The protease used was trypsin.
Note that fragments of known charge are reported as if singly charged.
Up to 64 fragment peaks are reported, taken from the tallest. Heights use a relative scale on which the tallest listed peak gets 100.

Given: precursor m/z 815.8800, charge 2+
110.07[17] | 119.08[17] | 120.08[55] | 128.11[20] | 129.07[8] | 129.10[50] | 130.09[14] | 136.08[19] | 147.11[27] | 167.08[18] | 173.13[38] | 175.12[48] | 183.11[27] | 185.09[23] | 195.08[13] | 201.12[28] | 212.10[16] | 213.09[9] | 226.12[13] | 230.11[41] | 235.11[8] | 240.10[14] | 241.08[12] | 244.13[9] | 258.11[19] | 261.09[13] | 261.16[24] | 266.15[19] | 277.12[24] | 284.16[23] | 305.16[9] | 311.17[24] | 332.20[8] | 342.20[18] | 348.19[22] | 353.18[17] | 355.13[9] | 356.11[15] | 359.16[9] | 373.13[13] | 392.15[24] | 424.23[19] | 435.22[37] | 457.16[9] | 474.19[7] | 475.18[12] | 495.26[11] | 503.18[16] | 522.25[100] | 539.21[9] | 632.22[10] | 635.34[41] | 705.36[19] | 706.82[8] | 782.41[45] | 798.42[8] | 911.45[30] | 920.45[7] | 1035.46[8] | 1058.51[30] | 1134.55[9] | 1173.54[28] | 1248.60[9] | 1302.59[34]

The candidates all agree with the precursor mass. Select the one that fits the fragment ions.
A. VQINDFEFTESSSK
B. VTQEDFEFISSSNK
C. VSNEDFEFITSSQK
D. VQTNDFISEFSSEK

Option B, VTQEDFEFISSSNK.

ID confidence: 0.99
Annotated peaks: 120.08 [imm. F] | 129.10 [y1-18] | 130.09 [y1-17] | 147.11 [y1] | 173.13 [a2] | 183.11 [b2-18] | 201.12 [b2] | 212.10 [int TQ-18] | 230.11 [int TQ] | 240.10 [int QE-18] | 244.13 [y2-17] | 258.11 [int QE] | 261.16 [y2] | 277.12 [int FE] | 311.17 [b3-18] | 348.19 [y3] | 355.13 [int QED-18] | 359.16 [int TQE] | 373.13 [int QED] | 392.15 [int EDF] | 435.22 [y4] | 474.19 [int TQED] | 522.25 [y5] | 539.21 [int DFEF] | 635.34 [y6] | 706.82 [y12-18^2] | 782.41 [y7] | 911.45 [y8] | 1058.51 [y9] | 1173.54 [y10] | 1302.59 [y11]